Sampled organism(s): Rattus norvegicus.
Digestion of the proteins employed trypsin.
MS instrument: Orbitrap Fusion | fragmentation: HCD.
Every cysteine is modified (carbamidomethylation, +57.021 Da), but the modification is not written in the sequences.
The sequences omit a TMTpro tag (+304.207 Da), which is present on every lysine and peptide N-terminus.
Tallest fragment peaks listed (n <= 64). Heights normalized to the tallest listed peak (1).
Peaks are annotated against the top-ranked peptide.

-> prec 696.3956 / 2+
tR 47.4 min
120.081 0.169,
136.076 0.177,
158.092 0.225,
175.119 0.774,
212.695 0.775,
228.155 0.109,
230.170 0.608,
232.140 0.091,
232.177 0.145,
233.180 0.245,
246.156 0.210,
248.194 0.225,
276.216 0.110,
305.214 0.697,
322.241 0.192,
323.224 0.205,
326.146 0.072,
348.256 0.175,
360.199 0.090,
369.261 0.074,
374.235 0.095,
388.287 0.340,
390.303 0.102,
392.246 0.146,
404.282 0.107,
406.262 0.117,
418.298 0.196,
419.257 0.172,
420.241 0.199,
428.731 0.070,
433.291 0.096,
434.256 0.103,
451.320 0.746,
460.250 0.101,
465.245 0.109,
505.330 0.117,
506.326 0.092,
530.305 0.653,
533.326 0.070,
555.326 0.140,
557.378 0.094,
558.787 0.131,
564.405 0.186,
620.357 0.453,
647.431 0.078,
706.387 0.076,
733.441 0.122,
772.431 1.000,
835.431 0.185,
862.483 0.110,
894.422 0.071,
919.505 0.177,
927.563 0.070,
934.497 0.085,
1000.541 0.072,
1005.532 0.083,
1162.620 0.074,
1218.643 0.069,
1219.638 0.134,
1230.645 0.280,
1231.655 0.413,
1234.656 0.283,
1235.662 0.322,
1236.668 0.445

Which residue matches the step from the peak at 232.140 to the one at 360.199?
The interval measures 128.059 and matches glutamine (Q), residue mass 128.059.

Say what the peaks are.
175.119	y1
232.140	y2
360.199	y3
530.305	y5
772.431	y7
1000.541	y9
392.246	b1
505.330	b2
620.357	b3
733.441	b4
862.483	b5
919.505	b6
158.092	y1-NH3
305.214	cleaved tag

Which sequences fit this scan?
SLDLEGLQGR
How sure: almost certain, 99%
Looks chimeric with: CIAGEVAIVR, charge 2, m/z 696.40; its peaks: y5 557.378, b4 706.387, b5 835.431, y9 927.563, b6 934.497, b7 1005.532